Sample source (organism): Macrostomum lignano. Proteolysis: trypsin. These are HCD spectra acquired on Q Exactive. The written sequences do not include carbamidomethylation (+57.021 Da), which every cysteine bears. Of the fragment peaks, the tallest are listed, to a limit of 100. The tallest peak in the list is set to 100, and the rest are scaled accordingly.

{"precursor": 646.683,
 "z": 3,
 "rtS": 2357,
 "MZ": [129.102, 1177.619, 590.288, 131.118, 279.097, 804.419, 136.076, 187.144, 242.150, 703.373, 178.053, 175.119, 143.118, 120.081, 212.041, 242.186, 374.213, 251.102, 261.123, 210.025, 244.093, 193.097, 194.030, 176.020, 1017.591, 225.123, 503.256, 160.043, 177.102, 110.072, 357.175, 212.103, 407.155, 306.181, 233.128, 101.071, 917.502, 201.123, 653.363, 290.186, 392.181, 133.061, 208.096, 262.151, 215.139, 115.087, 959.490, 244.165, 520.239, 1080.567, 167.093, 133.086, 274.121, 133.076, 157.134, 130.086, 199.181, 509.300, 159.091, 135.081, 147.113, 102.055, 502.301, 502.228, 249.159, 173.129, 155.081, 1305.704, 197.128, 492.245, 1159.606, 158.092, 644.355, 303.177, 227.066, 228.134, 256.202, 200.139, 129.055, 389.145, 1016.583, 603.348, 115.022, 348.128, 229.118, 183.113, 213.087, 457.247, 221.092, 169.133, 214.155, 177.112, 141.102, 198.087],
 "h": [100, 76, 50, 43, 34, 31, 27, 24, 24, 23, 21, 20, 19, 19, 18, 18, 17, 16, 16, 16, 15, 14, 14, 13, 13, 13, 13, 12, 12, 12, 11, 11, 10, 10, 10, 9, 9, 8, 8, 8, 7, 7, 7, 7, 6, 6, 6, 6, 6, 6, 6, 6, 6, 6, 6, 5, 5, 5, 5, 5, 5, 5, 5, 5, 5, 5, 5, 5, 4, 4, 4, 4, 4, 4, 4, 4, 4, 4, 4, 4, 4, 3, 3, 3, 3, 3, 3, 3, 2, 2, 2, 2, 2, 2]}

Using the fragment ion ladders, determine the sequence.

The neutral mass calculated from the precursor m/z 646.683 and charge 3+ is 1937.027 Da.

y series, read from the C-terminus, beginning at water plus a proton (19.018):
y1 175.119: +156.101 = R
y2 303.177: +128.058 = Q
y3 374.213: +71.036 = A
y4 503.256: +129.043 = E
y5 590.288: +87.032 = S
y6 703.373: +113.085 = L/I
y7 804.419: +101.046 = T
y8 917.502: +113.083 = L/I
y9 1080.567: +163.065 = Y
y10 1177.619: +97.052 = P
y11 1305.704: +128.085 = K
The gap from the last y ion to the whole peptide (MH+) is 632.33, which corresponds to residues left unassigned

From the N-terminus, the b series, with one proton (1.007) as its origin:
b2 242.150: +241.143 = a gap consistent with L/I + Q
b3 357.175: +115.025 = D
b4 520.239: +163.064 = Y

Between the cleavages of b 520.239 and y 1305.704, by the precursor mass: 113.10 = L/I

That gives [241.143 Da]DYLKPYLTLSEAQR; these steps do not settle the rest. I and L are not distinguished.

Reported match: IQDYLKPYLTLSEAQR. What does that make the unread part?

The gap of 241.143 is IQ, calculated 241.143.
Its calculated mass is 1937.026 Da, and the precursor gives 1937.027.

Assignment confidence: very strong
Labelled peaks: y(1) (175.119), y(2) (303.177), y(3) (374.213), y(4) (503.256), y(5) (590.288), y(6) (703.373), y(7) (804.419), y(8) (917.502), y(9) (1080.567), y(10) (1177.619), y(11) (1305.704), y(11)^2 (653.363), b(2) (242.150), b(3) (357.175), b(4) (520.239), y(1)-NH3 (158.092), y(10)-H2O (1159.606), y(11)-H2O^2 (644.355), b(2)-NH3 (225.123), b(4)-H2O (502.228), a(2) (214.155), a(4) (492.245), internal-DYL (392.181), internal-QDY (407.155), internal-YLKP (502.301), Imm-Q (101.071), Imm-E (102.055), Imm-Y (136.076)